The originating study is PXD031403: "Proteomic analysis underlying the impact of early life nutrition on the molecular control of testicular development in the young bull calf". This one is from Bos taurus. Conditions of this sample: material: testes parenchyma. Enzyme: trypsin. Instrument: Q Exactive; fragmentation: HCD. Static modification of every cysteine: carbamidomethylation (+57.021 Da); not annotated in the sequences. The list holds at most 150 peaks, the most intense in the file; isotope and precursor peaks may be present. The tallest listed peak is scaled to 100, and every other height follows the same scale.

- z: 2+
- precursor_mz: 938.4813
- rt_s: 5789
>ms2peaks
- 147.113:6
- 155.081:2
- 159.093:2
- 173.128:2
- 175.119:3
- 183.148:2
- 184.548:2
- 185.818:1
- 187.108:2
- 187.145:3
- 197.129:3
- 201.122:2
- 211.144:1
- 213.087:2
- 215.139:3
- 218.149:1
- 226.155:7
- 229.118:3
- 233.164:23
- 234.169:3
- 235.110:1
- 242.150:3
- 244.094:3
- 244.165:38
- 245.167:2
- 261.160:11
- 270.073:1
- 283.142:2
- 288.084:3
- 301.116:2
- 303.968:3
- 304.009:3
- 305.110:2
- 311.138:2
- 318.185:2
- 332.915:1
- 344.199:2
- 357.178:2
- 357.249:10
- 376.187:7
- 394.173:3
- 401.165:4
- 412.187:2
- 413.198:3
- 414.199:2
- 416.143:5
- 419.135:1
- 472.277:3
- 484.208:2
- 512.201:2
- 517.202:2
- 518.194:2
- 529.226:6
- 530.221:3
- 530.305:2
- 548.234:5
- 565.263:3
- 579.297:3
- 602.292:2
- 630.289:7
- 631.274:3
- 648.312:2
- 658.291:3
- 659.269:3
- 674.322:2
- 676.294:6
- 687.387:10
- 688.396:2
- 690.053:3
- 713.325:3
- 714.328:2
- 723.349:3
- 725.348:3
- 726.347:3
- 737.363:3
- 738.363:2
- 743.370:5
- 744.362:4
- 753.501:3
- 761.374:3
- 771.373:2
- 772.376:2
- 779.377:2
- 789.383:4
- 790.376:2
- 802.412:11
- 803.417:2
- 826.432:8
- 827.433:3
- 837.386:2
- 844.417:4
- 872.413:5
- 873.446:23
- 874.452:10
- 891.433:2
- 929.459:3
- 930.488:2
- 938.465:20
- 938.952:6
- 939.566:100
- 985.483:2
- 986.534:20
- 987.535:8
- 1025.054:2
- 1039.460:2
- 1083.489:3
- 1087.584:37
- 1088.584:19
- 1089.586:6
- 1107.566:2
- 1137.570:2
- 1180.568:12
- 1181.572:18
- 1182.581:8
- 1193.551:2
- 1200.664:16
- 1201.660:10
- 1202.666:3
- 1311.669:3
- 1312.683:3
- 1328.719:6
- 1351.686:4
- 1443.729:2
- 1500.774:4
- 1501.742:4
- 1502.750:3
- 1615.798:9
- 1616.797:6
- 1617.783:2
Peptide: FLDGDQLTLADCGLLPK
Conf.: very high, 99%
Molecular formula: C83H134N20O27S; Theoretical neutral mass: 1874.9448 Da; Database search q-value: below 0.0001; Protein match: Chloride intracellular channel protein 3 (CLIC3, A6QL90); Species: Bos taurus; Residues the ladder does not order: F1-L2, G4-D5, C12-L14
Ion assignments: {"147.113": "y1", "244.165": "y2", "357.249": "y3", "687.387": "y6", "802.412": "y7", "873.446": "y8", "986.534": "y9", "1087.584": "y10", "1200.664": "y11", "1328.719": "y12", "1500.774": "y14", "1615.798": "y15", "261.160": "b2", "376.187": "b3", "548.234": "b5", "676.294": "b6", "789.383": "b7", "226.155": "y2-H2O", "530.221": "b5-H2O", "659.269": "b6-NH3", "771.373": "b7-H2O", "872.413": "b8-H2O", "233.164": "a2", "183.148": "LP-CO internal", "187.145": "LT-CO internal", "197.129": "LT-H2O internal", "201.122": "LD-CO internal", "211.144": "LP internal", "215.139": "LT internal", "229.118": "LD internal", "242.150": "QL internal", "244.094": "DQ internal", "288.084": "DGD internal", "301.116": "GDQ internal", "357.178": "DQL internal", "401.165": "LDGD internal", "414.199": "GDQL internal", "416.143": "DGDQ internal", "234.169": "a2 isotope", "245.167": "y2 isotope", "688.396": "y6 isotope", "772.376": "b7-H2O isotope", "803.417": "y7 isotope", "874.452": "y8 isotope", "987.535": "y9 isotope", "1088.584": "y10 isotope", "1089.586": "y10 2nd isotope", "1201.660": "y11 isotope", "1202.666": "y11 2nd isotope", "1616.797": "y15 isotope"}